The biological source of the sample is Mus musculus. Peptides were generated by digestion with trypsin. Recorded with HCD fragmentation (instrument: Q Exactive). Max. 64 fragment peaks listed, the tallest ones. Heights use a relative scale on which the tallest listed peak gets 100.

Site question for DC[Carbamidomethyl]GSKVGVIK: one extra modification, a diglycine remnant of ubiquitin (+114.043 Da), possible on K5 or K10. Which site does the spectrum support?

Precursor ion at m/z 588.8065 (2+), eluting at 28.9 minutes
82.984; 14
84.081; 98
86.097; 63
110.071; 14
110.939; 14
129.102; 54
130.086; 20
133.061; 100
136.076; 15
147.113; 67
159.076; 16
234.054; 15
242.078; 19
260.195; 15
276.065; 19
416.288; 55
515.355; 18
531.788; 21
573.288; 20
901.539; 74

A modification at K5 accounts for y1+ at 147.113, y4+ at 416.288 and y5+ at 515.355, whereas one at K10 does not. The position is K5, as in DC[Carbamidomethyl]GSK[GG]VGVIK.

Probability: 99%
Annotated peaks: {"84.081": "K-NH3 immonium", "86.097": "L/I immonium", "129.102": "y1-H2O+", "130.086": "y1-NH3+", "147.113": "y1+", "260.195": "y2+", "276.065": "b2+", "416.288": "y4+", "515.355": "y5+", "901.539": "y8+"}